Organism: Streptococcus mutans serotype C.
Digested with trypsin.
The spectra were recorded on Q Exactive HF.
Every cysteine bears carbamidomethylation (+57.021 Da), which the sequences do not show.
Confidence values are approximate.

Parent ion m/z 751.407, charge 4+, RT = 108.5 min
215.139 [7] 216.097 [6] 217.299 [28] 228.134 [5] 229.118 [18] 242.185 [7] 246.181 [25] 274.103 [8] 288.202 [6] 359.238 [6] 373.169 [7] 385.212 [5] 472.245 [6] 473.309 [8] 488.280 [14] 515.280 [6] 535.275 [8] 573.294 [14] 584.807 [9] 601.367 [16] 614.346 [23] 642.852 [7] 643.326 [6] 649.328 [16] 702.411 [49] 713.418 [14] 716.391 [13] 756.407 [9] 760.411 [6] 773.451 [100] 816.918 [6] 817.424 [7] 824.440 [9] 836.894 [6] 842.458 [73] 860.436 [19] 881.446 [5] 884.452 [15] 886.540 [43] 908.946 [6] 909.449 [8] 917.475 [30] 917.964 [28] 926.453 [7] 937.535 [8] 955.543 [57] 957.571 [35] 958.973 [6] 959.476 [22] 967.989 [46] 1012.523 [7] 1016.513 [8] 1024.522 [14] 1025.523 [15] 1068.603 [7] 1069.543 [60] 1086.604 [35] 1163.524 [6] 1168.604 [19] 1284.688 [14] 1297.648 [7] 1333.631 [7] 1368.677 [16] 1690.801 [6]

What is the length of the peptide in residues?
It contains 27 residues.

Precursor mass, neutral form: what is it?
3001.599 Da, the result of (m/z minus 1.00728) times 4.

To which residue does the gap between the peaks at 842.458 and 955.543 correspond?
The residue matching the gap of 113.085 is leucine or isoleucine (L/I), residue mass 113.084.

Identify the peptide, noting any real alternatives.
- LKTGDVVEIITNSNSFGPSRDWINIVK	confident, 99%

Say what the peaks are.
246.181,y_2+
473.309,y_4+
1284.688,y_11+
642.852,y_11++
716.391,y_12++
816.918,y_14++
860.436,y_15++
917.475,y_16++
967.989,y_17++
1024.522,y_18++
242.185,b_2+
515.280,b_5+
614.346,b_6+
713.418,b_7+
842.458,b_8+
955.543,b_9+
908.946,y_16-NH3++
958.973,y_17-H2O++
959.476,y_17-NH3++
824.440,b_8-H2O+
937.535,b_9-H2O+
274.103,int. TGD
373.169,int. TGDV
817.424,y_14++ M+1
909.449,y_16-NH3++ M+1
Likely interfering peptide: SFTGHLLGAAGGVEAIATIEAIR/3 at m/z 752.08, with y_2+ 288.202, y_3+ 359.238, y_4+ 488.280, y_5+ 601.367, y_6+ 702.411, y_7+ 773.451, y_9+ 957.571, b_11+ 1012.523, b_12+ 1069.543, y_10+ 1086.604, b_13+ 1168.604, b_14+ 1297.648, b_15+ 1368.677